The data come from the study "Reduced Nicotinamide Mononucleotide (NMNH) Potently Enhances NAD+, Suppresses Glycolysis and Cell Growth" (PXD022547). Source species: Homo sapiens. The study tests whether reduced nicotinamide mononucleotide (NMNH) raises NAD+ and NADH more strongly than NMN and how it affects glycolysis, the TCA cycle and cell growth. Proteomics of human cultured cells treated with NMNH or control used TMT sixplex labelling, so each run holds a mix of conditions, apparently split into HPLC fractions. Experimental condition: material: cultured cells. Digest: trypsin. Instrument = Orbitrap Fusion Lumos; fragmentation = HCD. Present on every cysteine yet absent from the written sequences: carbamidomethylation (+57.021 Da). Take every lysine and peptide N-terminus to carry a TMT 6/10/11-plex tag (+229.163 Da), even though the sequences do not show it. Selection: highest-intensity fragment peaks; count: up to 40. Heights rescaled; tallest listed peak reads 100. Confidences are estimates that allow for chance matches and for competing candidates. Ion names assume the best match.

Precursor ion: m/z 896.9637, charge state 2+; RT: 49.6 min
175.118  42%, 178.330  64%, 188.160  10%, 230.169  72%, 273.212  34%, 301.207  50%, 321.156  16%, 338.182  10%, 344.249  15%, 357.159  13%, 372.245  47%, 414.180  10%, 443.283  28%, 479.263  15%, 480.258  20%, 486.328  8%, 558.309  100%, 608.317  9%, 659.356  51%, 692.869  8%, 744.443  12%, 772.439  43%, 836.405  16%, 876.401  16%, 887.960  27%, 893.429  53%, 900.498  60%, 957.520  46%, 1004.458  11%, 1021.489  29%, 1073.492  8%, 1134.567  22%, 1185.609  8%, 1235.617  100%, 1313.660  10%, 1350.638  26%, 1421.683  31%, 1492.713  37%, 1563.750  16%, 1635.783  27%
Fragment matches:
m/z 175.12: y1 +R
m/z 338.18: y2 +Y
m/z 480.26: y4 +AA
m/z 608.32: y5 +Q
m/z 836.41: y7 +PM
m/z 893.43: y8 +G
m/z 1021.49: y9 +Q
m/z 1134.57: y10 +L
m/z 1235.62: y11 +T
m/z 1350.64: y12 +D
m/z 1421.68: y13 +A
m/z 1492.71: y14 +A
m/z 301.21: b1 +A
m/z 372.25: b2 +A
m/z 443.28: b3 +A
m/z 558.31: b4 +D
m/z 659.36: b5 +T
m/z 772.44: b6 +L
m/z 900.50: b7 +Q
m/z 957.52: b8 +G
m/z 1185.61: b10 +PM
m/z 1313.66: b11 +Q
m/z 321.16: y2-NH3
m/z 876.40: y8-NH3
m/z 1004.46: y9-NH3
m/z 273.21: a1
m/z 344.25: a2
m/z 744.44: a6
m/z 887.96: p-H2O²⁺
m/z 357.16: internal-PMQ
m/z 414.18: internal-QGPM
m/z 230.17: tag ion
Hits:
1. AAADTLQGPMQAAYR: 0.99
Modified residues: only the fixed ones
Molecular formula: C74[13C]4H126N21[15N]O24S
Precursor error: -0.7 ppm
From protein: Enhancer of mRNA-decapping protein 4 (EDC4, Q6P2E9)
Position in protein: 1101-1115
Taxon: Homo sapiens
Stretches of unproven order: P9-M10